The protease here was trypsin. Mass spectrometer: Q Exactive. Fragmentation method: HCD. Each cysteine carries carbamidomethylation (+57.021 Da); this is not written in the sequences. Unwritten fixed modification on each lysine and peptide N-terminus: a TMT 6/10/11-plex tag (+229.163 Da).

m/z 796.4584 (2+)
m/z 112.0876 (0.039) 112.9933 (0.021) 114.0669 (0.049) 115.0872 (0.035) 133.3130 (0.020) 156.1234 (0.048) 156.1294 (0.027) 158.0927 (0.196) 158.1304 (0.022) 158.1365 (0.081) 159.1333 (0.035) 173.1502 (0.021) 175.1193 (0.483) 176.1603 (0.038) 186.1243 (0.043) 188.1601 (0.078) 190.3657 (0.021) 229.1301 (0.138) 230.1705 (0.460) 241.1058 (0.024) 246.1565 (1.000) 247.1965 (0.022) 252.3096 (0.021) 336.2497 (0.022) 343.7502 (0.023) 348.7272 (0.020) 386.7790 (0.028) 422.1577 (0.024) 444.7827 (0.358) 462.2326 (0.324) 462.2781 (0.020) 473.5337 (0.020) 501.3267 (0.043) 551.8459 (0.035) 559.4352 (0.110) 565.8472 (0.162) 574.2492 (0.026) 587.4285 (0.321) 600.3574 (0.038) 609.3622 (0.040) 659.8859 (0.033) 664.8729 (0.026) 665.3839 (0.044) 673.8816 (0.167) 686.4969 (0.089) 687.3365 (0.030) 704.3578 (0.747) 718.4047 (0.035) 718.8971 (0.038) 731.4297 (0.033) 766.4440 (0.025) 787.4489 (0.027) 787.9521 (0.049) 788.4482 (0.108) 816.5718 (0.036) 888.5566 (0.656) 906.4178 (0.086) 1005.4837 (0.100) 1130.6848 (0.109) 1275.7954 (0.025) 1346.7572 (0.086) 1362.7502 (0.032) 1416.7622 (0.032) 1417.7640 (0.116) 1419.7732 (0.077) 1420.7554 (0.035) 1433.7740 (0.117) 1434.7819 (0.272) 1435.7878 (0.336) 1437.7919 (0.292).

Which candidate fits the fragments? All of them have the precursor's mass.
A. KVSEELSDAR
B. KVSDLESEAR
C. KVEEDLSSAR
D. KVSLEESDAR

Result: B, KVSDLESEAR.

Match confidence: almost certain
What each peak is: 112.0876 immonium R-NH3, 158.0927 y1-NH3, 175.1193 y1, 229.1301 y2-NH3, 230.1705 intact tag, 246.1565 y2, 462.2326 y4, 501.3267 b5^2, 559.4352 a1, 565.8472 b6^2, 574.2492 y5-NH3, 587.4285 b1, 600.3574 b7-H2O^2, 609.3622 b7^2, 664.8729 b8-H2O^2, 673.8816 b8^2, 686.4969 b2, 687.3365 y6-NH3, 704.3578 y6, 787.4489 precursor-H2O^2, 787.9521 precursor-NH3^2, 888.5566 b4, 906.4178 y8, 1005.4837 y9, 1130.6848 b6, 1346.7572 b8